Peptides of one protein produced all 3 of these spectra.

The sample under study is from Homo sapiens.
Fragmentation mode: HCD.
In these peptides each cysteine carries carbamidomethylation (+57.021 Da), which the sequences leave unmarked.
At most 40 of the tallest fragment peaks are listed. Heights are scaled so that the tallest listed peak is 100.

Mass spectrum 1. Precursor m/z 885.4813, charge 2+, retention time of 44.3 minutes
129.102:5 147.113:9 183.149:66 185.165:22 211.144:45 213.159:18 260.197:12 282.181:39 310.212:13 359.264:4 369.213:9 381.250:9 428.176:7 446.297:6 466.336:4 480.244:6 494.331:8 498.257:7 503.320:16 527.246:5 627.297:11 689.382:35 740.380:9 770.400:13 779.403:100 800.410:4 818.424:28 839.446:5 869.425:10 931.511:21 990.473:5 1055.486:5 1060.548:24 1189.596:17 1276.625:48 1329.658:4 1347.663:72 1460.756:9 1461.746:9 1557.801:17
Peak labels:
mz,ion
129.102,y1-H2O+
147.113,y1+
183.149,internal-LP-CO
185.165,a2+
211.144,internal-LP
213.159,b2+
260.197,y2+
282.181,internal-PIA
310.212,b3+
359.264,y3+
369.213,internal-PIAS
446.297,y4+
466.336,a5+
494.331,b5+
498.257,internal-PIASE
503.320,y5+
627.297,internal-PIASEE
689.382,y7+
770.400,y15-H2O++
779.403,y15++
800.410,y8-H2O+
818.424,y8+
839.446,b8+
931.511,y9+
1060.548,y10+
1189.596,y11+
1276.625,y12+
1329.658,y13-H2O+
1347.663,y13+
1460.756,y14+
1557.801,y15+
Assignment: VLPIASEELEGEGSVLK 99%

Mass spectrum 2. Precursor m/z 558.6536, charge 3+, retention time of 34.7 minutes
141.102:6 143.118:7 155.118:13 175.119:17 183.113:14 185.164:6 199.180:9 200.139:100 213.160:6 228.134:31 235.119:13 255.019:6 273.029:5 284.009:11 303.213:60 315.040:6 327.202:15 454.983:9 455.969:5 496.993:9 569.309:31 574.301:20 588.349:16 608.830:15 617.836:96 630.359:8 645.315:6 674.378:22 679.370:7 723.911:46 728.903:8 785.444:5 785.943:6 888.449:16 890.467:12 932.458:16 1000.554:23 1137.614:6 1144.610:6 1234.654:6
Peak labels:
mz,ion
175.119,y1+
185.164,internal-IV-CO
200.139,a2+
213.160,internal-IV
228.134,b2+
235.119,internal-PH
303.213,y2+
327.202,b3+
569.309,y10++
588.349,y5+
608.830,y11-H2O++
617.836,y11++
674.378,y12++
723.911,y13++
1000.554,y9+
1137.614,y10+
1234.654,y11+
Assignment: NIVLPHGNQLGIDKR 99%

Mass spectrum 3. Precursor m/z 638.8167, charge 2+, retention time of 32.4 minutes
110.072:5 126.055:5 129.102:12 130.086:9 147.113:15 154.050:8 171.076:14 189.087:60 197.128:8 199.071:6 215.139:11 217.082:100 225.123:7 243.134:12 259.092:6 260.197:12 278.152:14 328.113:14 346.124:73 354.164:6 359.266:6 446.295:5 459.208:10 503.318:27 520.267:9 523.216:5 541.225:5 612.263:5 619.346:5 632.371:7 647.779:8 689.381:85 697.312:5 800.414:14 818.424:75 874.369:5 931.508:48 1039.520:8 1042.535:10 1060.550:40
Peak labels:
mz,ion
129.102,y1-H2O+
130.086,y1-NH3+
147.113,y1+
189.087,a2+
199.071,b2-H2O+
215.139,internal-EL-CO
217.082,b2+
225.123,internal-EL-H2O
243.134,internal-EL
259.092,internal-EE
260.197,y2+
328.113,b3-H2O+
346.124,b3+
359.266,y3+
446.295,y4+
459.208,b4+
503.318,y5+
689.381,y7+
800.414,y8-H2O+
818.424,y8+
931.508,y9+
1042.535,y10-H2O+
1060.550,y10+
Assignment: SEELEGEGSVLK 99%

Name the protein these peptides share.
Grainyhead-like protein 1 homolog (GRHL1, Q9NZI5).

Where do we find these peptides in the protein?
NIVLPHGNQLGIDKR (121-135), VLPIASEELEGEGSVLK (488-504), SEELEGEGSVLK (493-504).

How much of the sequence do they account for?
Residues covered: 32; residues in the protein: 618; coverage: 5%.